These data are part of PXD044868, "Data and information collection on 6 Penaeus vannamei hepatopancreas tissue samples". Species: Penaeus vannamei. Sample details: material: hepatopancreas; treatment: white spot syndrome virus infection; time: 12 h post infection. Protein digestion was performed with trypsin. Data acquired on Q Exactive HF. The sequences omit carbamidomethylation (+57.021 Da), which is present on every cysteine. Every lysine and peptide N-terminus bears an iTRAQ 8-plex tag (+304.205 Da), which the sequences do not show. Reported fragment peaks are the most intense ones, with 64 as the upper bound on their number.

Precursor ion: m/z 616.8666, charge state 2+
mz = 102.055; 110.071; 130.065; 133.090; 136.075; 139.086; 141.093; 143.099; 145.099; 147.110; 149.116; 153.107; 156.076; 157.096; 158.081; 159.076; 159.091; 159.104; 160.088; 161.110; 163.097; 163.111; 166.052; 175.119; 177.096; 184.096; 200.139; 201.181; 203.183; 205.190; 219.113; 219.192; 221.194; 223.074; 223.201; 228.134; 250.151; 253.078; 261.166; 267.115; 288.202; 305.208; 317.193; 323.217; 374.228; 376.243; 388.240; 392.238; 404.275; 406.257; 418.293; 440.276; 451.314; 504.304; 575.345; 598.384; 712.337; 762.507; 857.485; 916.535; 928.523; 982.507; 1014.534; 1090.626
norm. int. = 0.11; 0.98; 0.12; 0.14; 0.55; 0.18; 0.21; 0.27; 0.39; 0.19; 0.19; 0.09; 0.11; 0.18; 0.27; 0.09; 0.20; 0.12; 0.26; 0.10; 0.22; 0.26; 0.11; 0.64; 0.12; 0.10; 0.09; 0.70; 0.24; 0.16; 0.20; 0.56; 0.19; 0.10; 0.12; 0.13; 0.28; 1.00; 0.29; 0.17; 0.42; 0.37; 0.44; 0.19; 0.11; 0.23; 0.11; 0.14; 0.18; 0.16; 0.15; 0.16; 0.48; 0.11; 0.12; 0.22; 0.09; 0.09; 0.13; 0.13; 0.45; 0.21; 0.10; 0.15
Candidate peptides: {"AQAILDAAR": "probable"}
Mods: only the fixed ones; Formula: C46[13C]7H93N16[15N]O16; Monoisotopic mass: 1231.7191 Da; Intensity explained: 10%; Species: Penaeus vannamei; Precursor neutral mass: 1231.719 Da; Order not shown by the fragments: I4-D6
Fragment matches: y1 175.119, y3 317.193, b2 504.304, b3 575.345, y8 857.485, b6 916.535